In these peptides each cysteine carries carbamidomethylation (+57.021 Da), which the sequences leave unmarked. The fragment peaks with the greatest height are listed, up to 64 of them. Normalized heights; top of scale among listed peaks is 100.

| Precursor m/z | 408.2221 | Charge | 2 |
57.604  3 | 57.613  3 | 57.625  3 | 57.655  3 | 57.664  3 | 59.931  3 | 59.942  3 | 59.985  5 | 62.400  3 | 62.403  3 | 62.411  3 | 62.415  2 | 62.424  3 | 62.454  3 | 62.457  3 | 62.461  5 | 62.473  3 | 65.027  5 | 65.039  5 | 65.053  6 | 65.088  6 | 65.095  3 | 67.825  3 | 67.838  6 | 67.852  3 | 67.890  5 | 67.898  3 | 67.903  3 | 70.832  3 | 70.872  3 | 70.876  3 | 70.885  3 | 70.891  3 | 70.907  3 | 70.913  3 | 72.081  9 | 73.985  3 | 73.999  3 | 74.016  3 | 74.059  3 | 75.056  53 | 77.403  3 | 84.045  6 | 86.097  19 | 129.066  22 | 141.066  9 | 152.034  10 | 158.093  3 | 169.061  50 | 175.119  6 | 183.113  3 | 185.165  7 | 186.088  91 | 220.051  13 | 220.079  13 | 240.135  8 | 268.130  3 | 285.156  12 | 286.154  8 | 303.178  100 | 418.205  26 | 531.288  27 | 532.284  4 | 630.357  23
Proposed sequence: GQVIDQR [98%]
Calculated mass: 814.4297 Da
Error: -0.1 ppm
Backbone bonds with an ion: 5 of 6
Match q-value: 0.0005
Protein: Fat-body protein 1 (Fbp1, Q04691)
Taxon: Drosophila melanogaster
Measured neutral mass: 814.430 Da
Fragment assignments:
72.081  immonium V
84.045  immonium Q-NH3
86.097  immonium L/I
158.093  a2
169.061  b2-NH3
175.119  y1
186.088  b2
268.130  b3-NH3
285.156  b3
286.154  y2-NH3
303.178  y2
418.205  y3
531.288  y4
630.357  y5

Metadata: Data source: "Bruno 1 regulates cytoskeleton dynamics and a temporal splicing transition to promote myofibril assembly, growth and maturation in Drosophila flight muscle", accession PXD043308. The sample analysed here came from Drosophila melanogaster. Conditions of this sample: material: flight muscle. Protease used: trypsin. The mass spectrometer used was Q Exactive HF, with HCD as the fragmentation method.